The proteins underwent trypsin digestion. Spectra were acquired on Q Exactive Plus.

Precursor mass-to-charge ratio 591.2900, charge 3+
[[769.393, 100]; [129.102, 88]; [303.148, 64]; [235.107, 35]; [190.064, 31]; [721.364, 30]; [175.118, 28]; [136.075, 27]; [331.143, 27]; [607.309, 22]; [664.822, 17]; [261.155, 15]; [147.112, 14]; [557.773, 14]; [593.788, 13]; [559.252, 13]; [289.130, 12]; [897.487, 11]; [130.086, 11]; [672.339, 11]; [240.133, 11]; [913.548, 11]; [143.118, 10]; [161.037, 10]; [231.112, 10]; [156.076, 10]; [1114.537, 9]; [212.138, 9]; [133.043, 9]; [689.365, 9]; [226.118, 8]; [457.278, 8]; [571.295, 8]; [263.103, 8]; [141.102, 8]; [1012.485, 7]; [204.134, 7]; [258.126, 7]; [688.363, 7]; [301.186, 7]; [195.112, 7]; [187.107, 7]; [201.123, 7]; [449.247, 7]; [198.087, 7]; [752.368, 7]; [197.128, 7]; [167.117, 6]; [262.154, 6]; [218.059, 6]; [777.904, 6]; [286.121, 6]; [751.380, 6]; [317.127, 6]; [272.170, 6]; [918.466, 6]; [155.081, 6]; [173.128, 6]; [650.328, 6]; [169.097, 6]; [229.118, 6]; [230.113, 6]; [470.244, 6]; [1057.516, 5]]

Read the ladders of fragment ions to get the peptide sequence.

Precursor m/z 591.2900 at 3+ works out to 1770.848 Da neutral mass.

y ladder, starting at 19.018 for water plus a proton, read from the C-terminus:
y1 175.118: +156.100 = R
y(n) 470.244: +295.126 = a stretch that the mass alone does not identify
y(n) 571.295: +101.051 = T
y(n) 672.339: +101.044 = T
y(n) 769.393: +97.054 = P
y(n) 897.487: +128.094 = K
y(n) 1057.516: +160.029 = C(+57.02)
y(n) 1114.537: +57.021 = G
Beyond the last y ion, up to the whole peptide (MH+): 657.32 = a stretch that the mass alone does not identify

b ladder, read from the N-terminal end, beginning with a proton (1.007):
b1 218.059: +217.052 = C(+57.02) with the terminal +57.02
b2 331.143: +113.084 = L/I
b4 559.252: +228.109 = maybe D + L/I, or E + V, or M + P; order not shown

Given the precursor mass, the b ion at 559.252 and the y ion at 1114.537 break bonds that are 99.07 apart: V

These singly charged ions give only part of the sequence: (+57.02)-C(+57.02)L[228.109 Da]VGC(+57.02)KPTT[295.126 Da]R. Leu and Ile weigh the same, so both are written L.

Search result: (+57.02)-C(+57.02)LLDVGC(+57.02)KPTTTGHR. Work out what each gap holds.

228.109: LD, 228.111 by calculation
295.126: TGH, 295.128 by calculation
Total: 1770.851 Da calculated, 1770.848 Da from the precursor.

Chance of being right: 90%
Identified fragments: 769.39 y7, 303.15 a2, 190.06 a1, 721.36 y13^2+, 175.12 y1, 331.14 b2, 607.31 y11^2+, 664.82 y12^2+, 557.77 y10^2+, 559.25 b4, 289.13 int(C(+57.02)K), 897.49 y8, 672.34 y6, 1114.54 y10, 133.04 imm(C(cam)), 571.30 y5, 201.12 int(LD-28), 449.25 y8^2+, 752.37 y7-17, 218.06 b1, 777.90 y14^2+, 751.38 y7-18, 317.13 int(VGC(+57.02)), 229.12 int(LD), 470.24 y4, 1057.52 y9